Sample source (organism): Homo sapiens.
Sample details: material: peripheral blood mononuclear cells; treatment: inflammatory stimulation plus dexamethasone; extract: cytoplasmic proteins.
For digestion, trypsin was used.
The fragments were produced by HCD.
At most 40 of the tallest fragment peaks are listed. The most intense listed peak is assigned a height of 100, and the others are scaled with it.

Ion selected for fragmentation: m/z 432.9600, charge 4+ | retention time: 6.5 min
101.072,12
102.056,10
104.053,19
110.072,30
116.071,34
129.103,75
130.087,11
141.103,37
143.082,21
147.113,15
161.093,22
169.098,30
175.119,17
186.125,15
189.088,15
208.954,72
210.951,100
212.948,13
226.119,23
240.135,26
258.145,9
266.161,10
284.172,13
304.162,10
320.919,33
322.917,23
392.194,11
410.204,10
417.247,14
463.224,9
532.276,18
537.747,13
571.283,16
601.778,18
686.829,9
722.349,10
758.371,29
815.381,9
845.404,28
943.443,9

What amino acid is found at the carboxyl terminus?
Lysine, K.

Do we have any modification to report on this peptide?
No modifications to list.

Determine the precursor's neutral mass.
The calculation (m/z − 1.00728) × 4 returns 1727.811 Da.

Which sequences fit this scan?
* STPAAVGAMEDKSAEHK - high

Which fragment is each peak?
147.113 = y1, 284.172 = y2, 571.283 = y5, 943.443 = y8, 537.747 = y9^2, 601.778 = y11^2, 686.829 = y13^2, 722.349 = y14^2, 189.088 = b2, 129.103 = y1-H2O, 130.087 = y1-NH3, 266.161 = y2-H2O, 463.224 = y8-H2O^2, 410.204 = b5-H2O, 161.093 = a2, 258.145 = a3, 240.135 = int PAA, 102.056 = immonium E, 104.053 = immonium M, 110.072 = immonium H

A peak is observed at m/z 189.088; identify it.
The signal at m/z 189.088 corresponds to b2, namely the first 2 residues (ST), charge 1+.